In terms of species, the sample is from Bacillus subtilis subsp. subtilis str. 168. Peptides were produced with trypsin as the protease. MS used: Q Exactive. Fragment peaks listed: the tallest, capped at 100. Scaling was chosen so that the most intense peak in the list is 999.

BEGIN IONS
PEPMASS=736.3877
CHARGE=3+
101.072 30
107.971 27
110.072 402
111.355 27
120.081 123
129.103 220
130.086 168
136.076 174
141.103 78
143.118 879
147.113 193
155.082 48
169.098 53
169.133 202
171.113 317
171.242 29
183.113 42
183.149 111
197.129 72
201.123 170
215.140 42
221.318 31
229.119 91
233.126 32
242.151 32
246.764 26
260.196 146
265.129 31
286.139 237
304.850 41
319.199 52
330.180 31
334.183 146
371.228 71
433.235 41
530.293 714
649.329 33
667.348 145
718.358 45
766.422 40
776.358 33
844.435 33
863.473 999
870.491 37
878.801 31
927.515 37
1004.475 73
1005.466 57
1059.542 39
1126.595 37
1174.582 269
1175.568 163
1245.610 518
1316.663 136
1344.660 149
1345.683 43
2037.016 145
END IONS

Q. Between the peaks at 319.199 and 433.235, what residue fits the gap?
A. A residue mass of 114.043, that of asparagine (N), matches the observed gap of 114.036.

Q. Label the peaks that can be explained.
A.
y_1 +K	147.113
y_3 +TA	319.199
y_4 +N	433.235
y_5 +P	530.293
y_6 +H	667.348
y_6^2	334.183
y_7 +V	766.422
y_8 +P	863.473
y_18	2037.016
b_2 +GI	171.113
b_3 +D	286.139
b_9	1059.542
b_10 +D	1174.582
b_11 +A	1245.610
b_12 +V	1344.660
y_1-H2O	129.103
y_1-NH3	130.086
y_2-NH3	201.123
y_6-H2O	649.329
a_2	143.118
int VP-CO	169.133
int VP	197.129
int ID	229.119
Imm-H	110.072
Imm-F	120.081

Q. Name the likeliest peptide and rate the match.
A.
1. GIDIEFRVEDAVPVHPNTAK (secure, 99%)

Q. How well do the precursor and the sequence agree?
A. Referenced to the computed m/z of 736.3867, the error is +1.4 ppm.

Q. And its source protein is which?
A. Probable L-serine dehydratase, beta chain (sdaAB, O34635), residues 89 to 108.

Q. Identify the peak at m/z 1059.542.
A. The peak at m/z 1059.542 belongs to b_9, i.e. the first 9 residues (GIDIEFRVE), charge 1+.